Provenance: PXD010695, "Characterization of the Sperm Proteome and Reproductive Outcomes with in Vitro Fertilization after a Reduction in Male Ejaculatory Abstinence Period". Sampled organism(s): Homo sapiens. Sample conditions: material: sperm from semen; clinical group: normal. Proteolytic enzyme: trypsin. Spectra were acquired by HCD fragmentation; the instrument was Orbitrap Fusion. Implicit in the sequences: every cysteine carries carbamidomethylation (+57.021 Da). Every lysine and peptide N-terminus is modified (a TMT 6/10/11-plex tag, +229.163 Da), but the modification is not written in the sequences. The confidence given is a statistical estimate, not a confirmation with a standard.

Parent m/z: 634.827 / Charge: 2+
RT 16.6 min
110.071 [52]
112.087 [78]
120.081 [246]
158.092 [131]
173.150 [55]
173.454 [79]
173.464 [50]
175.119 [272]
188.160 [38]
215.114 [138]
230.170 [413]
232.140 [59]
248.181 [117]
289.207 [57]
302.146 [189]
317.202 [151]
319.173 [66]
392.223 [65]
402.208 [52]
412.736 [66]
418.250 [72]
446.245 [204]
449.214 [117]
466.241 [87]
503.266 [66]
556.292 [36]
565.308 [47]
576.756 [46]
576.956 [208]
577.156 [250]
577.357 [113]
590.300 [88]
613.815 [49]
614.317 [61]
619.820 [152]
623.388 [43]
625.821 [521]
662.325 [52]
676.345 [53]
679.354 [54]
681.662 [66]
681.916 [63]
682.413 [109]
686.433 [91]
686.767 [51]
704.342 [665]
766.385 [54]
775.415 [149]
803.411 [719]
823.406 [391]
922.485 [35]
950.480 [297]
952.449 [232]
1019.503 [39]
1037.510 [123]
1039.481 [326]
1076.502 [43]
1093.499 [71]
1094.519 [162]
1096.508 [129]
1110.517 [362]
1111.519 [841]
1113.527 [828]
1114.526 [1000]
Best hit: SEGSNVFSGR
Estimated confidence: 0.99
Modified residues: only the fixed ones
Elemental formula: C50[13C]4H86N15[15N]O19
From protein: Postacrosomal sheath WW domain-binding protein (WBP2NL, Q6ICG8)
Species: Homo sapiens
Measured neutral mass: 1267.639 Da
Residues whose order the peaks leave open: none
Explained peaks:
m/z 112.087: R-NH3 immonium
m/z 120.081: F immonium
m/z 158.092: y1-NH3
m/z 175.119: y1
m/z 215.114: y2-NH3
m/z 230.170: tag ion
m/z 232.140: y2
m/z 289.207: a1
m/z 302.146: y3-NH3
m/z 317.202: b1
m/z 319.173: y3
m/z 418.250: a2
m/z 446.245: b2
m/z 449.214: y4-NH3
m/z 466.241: y4
m/z 503.266: b3
m/z 565.308: y5
m/z 590.300: b4
m/z 625.821: parent-H2O++
m/z 662.325: y6-NH3
m/z 676.345: a5
m/z 679.354: y6
m/z 704.342: b5
m/z 766.385: y7
m/z 775.415: a6
m/z 803.411: b6
m/z 823.406: y8
m/z 922.485: a7
m/z 950.480: b7
m/z 952.449: y9
m/z 1019.503: b8-H2O
m/z 1037.510: b8